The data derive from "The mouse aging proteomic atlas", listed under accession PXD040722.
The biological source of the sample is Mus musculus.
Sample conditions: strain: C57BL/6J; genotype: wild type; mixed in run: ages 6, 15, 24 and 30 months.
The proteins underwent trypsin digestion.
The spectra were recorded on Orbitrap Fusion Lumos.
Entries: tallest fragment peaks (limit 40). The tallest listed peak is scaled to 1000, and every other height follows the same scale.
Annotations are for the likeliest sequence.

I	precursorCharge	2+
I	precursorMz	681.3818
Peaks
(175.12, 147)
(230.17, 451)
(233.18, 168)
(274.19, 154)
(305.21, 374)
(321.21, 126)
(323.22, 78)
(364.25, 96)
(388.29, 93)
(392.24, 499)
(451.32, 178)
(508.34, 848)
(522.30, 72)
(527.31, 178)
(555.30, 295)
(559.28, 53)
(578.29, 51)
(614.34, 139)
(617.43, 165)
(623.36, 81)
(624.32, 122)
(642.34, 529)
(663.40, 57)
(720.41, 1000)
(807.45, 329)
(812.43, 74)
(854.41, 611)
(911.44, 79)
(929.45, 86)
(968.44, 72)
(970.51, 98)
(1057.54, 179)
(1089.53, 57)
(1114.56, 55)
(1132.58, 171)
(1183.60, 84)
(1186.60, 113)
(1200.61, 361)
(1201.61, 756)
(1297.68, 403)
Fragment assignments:
- cleaved tag, 305.21
- a1, 364.25
- b1, 392.24
- y1, 451.32
- y2, 508.34
- a2, 527.31
- b2, 555.30
- a3, 614.34
- y3, 623.36
- b3-H2O, 624.32
- b3, 642.34
- y4, 720.41
- y5, 807.45
- b5, 854.41
- b6, 911.44
- y6, 970.51
Putative peptide: (+304.21)-SYSPDGK(+304.21) [0.99]
Mods: a TMTpro tag on the N-terminus and a TMTpro tag on K7
Elemental formula: C48[13C]14H98N10[15N]4O19
Bonds covered: 6 of 6
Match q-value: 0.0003
Neutral mass: 1360.749 Da
Order not fixed by the main ion series: none